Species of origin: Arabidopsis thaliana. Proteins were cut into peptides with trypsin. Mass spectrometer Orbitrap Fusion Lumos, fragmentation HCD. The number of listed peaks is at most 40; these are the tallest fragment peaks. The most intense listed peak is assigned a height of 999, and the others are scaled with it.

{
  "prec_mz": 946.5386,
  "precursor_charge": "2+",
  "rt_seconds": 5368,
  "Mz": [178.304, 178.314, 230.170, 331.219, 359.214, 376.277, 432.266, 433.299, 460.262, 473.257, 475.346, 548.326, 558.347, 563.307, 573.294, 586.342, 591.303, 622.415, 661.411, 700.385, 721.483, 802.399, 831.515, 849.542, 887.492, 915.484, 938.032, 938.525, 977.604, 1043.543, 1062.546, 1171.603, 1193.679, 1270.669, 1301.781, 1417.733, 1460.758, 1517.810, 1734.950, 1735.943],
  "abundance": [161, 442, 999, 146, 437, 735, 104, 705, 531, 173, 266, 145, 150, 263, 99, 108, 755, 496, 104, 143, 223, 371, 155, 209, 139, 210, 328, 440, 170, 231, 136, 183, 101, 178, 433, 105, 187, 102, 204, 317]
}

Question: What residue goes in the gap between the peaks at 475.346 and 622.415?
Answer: The interval measures 147.069 and matches phenylalanine (F), residue mass 147.068.

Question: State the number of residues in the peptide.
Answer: Number of residues: 12.

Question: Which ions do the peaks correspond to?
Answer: tag ion 230.170; b3 591.303; y1 376.277; b2 460.262; y3 622.415; prec-NH3 2+ isotope 938.525; b1 359.214; y9 1301.781; b5 802.399; prec-NH3 2+ 938.032; y2 475.346; a3 563.307; b7 1043.543; y4 721.483; b6 915.484; y5 849.542; b8 1171.603; b9 1270.669; y6 977.604; a1 331.219; a6 887.492; b10 1417.733; a2 432.266; b3-H2O 573.294

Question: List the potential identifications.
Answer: (+229.16)-ETMPNIQQVFVK(+229.16)
Confidence: 99%
Not ruled out: nothing close

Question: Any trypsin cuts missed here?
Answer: No site was missed.

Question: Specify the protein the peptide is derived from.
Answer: Ferredoxin-dependent glutamate synthase 1, chloroplastic/mitochondrial (GLU1, Q9ZNZ7), residues 228 to 239; it is shared, with other genes numbering 3.

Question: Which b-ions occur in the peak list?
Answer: b1, b2, b3, b5, b6, b7, b8, b9 and b10.